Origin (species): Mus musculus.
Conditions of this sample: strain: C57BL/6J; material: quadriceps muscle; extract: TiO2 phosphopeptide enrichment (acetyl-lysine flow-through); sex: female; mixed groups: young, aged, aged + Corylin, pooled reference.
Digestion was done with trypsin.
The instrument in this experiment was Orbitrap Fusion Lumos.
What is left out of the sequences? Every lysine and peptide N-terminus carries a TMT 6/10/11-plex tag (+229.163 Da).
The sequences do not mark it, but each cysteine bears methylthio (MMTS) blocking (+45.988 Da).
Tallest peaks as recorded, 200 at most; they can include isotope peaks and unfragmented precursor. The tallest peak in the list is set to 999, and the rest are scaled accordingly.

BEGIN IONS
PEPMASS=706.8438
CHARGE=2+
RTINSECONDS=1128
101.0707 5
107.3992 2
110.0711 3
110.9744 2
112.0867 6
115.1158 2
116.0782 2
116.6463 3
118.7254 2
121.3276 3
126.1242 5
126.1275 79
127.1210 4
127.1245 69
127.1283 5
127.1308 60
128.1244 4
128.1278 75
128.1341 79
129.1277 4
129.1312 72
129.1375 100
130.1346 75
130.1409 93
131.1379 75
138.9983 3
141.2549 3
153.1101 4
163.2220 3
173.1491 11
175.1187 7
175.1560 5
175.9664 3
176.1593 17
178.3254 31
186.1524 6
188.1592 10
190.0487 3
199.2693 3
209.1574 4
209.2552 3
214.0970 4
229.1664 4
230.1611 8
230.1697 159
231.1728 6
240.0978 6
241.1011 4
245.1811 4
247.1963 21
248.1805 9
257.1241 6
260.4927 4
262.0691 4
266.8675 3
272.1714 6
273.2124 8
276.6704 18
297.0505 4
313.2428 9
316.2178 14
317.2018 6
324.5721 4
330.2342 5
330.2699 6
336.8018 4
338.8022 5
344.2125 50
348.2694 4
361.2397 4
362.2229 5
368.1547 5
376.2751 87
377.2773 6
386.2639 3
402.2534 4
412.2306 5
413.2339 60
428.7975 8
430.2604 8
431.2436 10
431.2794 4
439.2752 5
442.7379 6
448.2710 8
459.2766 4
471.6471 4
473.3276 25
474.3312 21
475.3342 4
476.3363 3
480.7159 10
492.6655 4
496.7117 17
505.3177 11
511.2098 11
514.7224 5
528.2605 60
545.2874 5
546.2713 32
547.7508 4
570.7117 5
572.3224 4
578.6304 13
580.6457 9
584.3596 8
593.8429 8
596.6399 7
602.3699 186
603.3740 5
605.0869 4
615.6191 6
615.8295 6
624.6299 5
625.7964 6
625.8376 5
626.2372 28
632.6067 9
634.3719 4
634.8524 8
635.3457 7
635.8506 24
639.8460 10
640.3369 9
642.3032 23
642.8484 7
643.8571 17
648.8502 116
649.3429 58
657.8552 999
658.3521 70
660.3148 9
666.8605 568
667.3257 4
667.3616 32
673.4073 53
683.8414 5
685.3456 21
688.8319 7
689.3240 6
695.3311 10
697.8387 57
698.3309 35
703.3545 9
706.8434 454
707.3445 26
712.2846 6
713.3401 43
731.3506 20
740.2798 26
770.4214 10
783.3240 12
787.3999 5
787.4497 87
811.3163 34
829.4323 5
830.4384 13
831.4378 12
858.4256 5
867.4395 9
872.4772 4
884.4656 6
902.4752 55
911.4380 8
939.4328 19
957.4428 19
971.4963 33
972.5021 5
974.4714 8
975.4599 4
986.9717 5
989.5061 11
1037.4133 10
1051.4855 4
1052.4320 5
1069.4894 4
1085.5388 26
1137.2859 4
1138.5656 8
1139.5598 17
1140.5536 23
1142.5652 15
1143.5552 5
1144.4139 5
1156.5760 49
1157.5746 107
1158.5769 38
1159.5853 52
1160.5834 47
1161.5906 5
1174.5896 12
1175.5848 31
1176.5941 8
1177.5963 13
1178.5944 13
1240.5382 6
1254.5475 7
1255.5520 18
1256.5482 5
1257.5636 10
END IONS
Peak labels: {"376.2751": "y1 +K", "505.3177": "y2 +E", "602.3699": "y3 +P", "673.4073": "y4 +A", "787.4497": "y5 +N", "902.4752": "y6 +D", "344.2125": "b1 +N", "511.2098": "b2 +S(+79.97)", "626.2372": "b3 +D", "740.2798": "b4 +N", "811.3163": "b5 +A", "1037.4133": "b7 +PE", "584.3596": "y3-18", "770.4214": "y5-17", "884.4656": "y6-18", "442.7379": "y6-18(2+)", "971.4963": "y7-98", "413.2339": "b2-98", "528.2605": "b3-98", "642.3032": "b4-98", "713.3401": "b5-98", "939.4328": "b7-98", "316.2178": "a1", "712.2846": "a4", "783.3240": "a5", "657.8552": "parent-98(2+)", "697.8387": "parent-18(2+)", "698.3309": "parent-17(2+)", "706.8434": "parent(2+)", "230.1697": "intact tag", "126.1242": "reporter", "126.1275": "reporter", "127.1210": "reporter", "127.1245": "reporter", "127.1283": "reporter", "127.1308": "reporter", "128.1244": "reporter", "128.1278": "reporter", "128.1341": "reporter", "129.1277": "reporter", "129.1312": "reporter", "129.1375": "reporter", "130.1346": "reporter", "130.1409": "reporter", "131.1379": "reporter", "231.1728": "intact tag isotope", "377.2773": "y1 isotope", "603.3740": "y3 isotope", "658.3521": "parent-98(2+) isotope", "707.3445": "parent(2+) isotope", "972.5021": "y7-98 isotope"}
Leading candidate: NS(+79.97)DNAPEK
Reliability: 0.99
Molecular formula: C50[13C]8H96N13[15N]2O23P; Theoretical neutral mass: 1411.6750 Da; Bond coverage: 7 of 7; Source protein: Bridging integrator 1 (Bin1, A0AAQ4VMS1); Protein's organism: Mus musculus; Residues whose order the peaks leave open: none